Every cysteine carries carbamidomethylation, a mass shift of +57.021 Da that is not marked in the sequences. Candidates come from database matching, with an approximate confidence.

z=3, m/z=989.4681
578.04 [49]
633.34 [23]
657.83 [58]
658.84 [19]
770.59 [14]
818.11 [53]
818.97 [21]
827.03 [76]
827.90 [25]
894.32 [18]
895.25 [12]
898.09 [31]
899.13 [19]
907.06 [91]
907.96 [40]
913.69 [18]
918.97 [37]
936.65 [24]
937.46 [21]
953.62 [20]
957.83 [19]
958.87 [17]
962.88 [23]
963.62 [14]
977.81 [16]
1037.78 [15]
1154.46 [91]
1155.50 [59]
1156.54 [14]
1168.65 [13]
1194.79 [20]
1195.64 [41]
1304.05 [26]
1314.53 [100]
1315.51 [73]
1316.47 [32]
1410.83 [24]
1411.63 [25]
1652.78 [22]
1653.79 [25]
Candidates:
#1 KFM[+15.9949]PLPYTDTVETICPYCGVGCTLK (prob. 90%)
Molecular formula: C131H204N30O40S4; Calculated mass: 2965.3734 Da; Backbone bonds with an ion: 7 of 24; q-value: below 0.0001; Precursor neutral mass: 2965.382 Da; Residues whose order the peaks leave open: K1-L5, P6-Y7, T8-T13, P16-Y17, C18-C22, T23-K25
Fragment matches: b5 (633.34), y11(2+) (657.83), b13(2+) (770.59), b14-H2O(2+) (818.11), b14(2+) (827.03), y8 (894.32), y8 iso1 (895.25), b15-H2O(2+) (898.09), b15(2+) (907.06), y18(2+) (1037.78), y10 (1154.46), y10 iso1 (1155.50), b22(2+) (1304.05), y11 (1314.53), y11 iso1 (1315.51), b24(2+) or y24-H2O(2+) (1410.83), b14 (1652.78), b14 iso1 (1653.79)

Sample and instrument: Sampled organism(s): Eubacterium limosum. Proteolysis was carried out with trypsin. Acquisition instrument: Orbitrap Fusion. MS2 resolution: low (0.5 m/z tolerance).